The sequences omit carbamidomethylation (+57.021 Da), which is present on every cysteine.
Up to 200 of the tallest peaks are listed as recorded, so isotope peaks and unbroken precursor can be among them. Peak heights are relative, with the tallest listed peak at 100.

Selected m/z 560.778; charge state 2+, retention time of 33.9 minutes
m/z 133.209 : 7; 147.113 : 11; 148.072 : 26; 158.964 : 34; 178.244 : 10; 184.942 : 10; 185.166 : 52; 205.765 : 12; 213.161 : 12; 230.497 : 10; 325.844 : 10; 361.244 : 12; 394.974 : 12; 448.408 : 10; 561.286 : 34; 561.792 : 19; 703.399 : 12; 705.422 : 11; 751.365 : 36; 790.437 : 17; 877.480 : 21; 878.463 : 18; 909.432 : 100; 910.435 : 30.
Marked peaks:
m/z 147.113: y1
m/z 361.244: y3
m/z 703.399: y6
m/z 790.437: y7
m/z 877.480: y8
Match: GGESSNEVTLK (99%)
Mods: none
Protein match: Peptidase S9 prolyl oligopeptidase catalytic domain-containing protein (dpf-4, Q19086)
Protein positions: 205-215
Protein's organism: Caenorhabditis elegans
Observed mass: 1119.541 Da

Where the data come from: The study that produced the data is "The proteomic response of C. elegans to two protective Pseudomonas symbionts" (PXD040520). Species of origin: Caenorhabditis elegans. Sample conditions: material: whole body; genotype: wild type; treatment: Escherichia coli OP50 (control); time: 12 h post L4 (young adult); medium: peptone-free medium plates. The proteins were cleaved with trypsin. Instrument: Orbitrap Fusion Lumos, HCD.